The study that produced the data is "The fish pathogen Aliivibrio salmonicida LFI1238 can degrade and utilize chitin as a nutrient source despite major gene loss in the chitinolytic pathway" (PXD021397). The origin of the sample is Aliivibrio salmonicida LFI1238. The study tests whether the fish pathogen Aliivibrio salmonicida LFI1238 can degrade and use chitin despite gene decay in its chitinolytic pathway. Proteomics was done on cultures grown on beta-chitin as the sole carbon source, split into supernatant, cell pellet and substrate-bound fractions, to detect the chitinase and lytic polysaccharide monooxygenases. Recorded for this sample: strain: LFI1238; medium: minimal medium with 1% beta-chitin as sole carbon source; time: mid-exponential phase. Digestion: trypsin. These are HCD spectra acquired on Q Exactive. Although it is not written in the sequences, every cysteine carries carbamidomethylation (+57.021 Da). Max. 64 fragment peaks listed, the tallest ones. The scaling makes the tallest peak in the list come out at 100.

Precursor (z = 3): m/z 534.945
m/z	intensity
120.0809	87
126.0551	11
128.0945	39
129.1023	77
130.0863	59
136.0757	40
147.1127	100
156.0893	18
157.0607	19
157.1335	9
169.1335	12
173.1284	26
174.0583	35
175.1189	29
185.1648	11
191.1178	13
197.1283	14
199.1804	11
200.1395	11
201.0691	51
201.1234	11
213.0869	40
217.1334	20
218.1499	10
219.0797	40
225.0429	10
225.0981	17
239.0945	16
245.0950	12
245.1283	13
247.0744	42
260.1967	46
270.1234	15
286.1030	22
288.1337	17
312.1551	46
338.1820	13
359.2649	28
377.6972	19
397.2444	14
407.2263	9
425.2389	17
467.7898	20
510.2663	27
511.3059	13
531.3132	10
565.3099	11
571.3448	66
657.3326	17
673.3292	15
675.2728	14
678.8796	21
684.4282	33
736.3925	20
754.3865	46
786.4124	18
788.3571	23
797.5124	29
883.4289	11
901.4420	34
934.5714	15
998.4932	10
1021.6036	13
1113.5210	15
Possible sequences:
#1 MDSTFSHLLPDVIK | high, 99%
Explained intensity: 48%; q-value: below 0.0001; Residues whose order the peaks leave open: S3-F5, P10-D11
Fragment ions:
- Imm-F, 120.0809
- y1-H2O, 129.1023
- y1-NH3, 130.0863
- y1, 147.1127
- a2, 219.0797
- b2, 247.0744
- y2, 260.1967
- PDV internal, 312.1551
- SHL internal, 338.1820
- y3, 359.2649
- LPDV internal, 425.2389
- y8(2+), 467.7898
- y9(2+), 511.3059
- y5, 571.3448
- y12(2+), 678.8796
- y6, 684.4282
- y13(2+), 736.3925
- y7, 797.5124
- y8, 934.5714
- y9, 1021.6036